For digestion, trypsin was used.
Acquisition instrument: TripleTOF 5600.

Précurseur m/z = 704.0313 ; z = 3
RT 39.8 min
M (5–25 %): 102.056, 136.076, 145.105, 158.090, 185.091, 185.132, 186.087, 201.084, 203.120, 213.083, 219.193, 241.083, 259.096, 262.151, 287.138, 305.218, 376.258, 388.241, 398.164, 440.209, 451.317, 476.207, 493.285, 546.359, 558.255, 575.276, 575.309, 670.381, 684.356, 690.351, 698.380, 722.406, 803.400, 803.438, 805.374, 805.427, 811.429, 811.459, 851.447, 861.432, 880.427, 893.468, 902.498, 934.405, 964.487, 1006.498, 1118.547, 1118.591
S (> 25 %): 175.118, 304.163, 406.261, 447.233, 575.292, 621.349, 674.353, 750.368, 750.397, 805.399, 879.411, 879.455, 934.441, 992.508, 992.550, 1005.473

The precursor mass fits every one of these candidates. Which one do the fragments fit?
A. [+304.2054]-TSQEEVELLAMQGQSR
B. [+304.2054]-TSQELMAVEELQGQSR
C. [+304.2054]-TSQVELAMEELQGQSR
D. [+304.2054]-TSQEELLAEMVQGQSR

Chosen: D ([+304.2054]-TSQEELLAEMVQGQSR). Matching b and y ions: 8 for A, 8 for B, 7 for C and 14 for D.

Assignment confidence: very high
Peak labels:
y1+ 175.118
y2+ 262.151
y4+ 447.233
y5+ 575.292
y6+ 674.353
y7+ 805.399
y8+ 934.441
y9+ 1005.473
y10+ 1118.547
b1+ 406.261
b2+ 493.285
b3+ 621.349
b4+ 750.397
b6+ 992.508
y1-NH3+ 158.090
y5-NH3+ 558.255
b5-H2O+ 861.432
internal QG 186.087
immonium E 102.056